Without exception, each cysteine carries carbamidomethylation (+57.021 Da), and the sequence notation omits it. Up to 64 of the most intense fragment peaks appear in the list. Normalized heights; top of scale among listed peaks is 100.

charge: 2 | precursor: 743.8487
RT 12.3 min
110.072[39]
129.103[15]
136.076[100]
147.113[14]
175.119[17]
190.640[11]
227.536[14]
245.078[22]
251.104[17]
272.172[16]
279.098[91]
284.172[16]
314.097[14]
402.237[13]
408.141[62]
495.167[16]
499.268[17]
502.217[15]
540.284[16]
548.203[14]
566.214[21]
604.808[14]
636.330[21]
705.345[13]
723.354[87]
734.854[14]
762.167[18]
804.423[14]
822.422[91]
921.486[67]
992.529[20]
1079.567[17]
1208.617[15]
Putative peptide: YDESAVVSHSQHK, 99%
Calculated monoisotopic mass: 1485.6848 Da
Precursor mass error: -1.3 ppm
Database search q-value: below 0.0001
Source protein: Thymidine kinase (tdk, Q1D297)
Position in protein: 51-63
Observed mass: 1485.683 Da
Peak annotations: 110.072 immonium H | 129.103 y1-H2O | 136.076 immonium Y | 147.113 y1 | 245.078 int. DE | 251.104 a2 | 279.098 b2 | 284.172 y2 | 408.141 b3 | 495.167 b4 | 499.268 y4 | 540.284 y10^2 | 548.203 b5-H2O | 566.214 b5 | 604.808 y11^2 | 636.330 y5 | 705.345 y6-H2O | 723.354 y6 | 734.854 prec-H2O^2 | 804.423 y7-H2O | 822.422 y7 | 921.486 y8 | 992.529 y9 | 1079.567 y10 | 1208.617 y11

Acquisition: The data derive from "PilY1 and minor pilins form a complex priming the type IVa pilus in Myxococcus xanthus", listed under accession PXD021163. The sample material stems from Myxococcus xanthus DK 1622. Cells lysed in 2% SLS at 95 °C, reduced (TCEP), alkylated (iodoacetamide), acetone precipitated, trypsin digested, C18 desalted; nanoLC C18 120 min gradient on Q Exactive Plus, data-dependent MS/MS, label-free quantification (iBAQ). Sample details: strain: DK1622 derivative. For digestion, trypsin was used.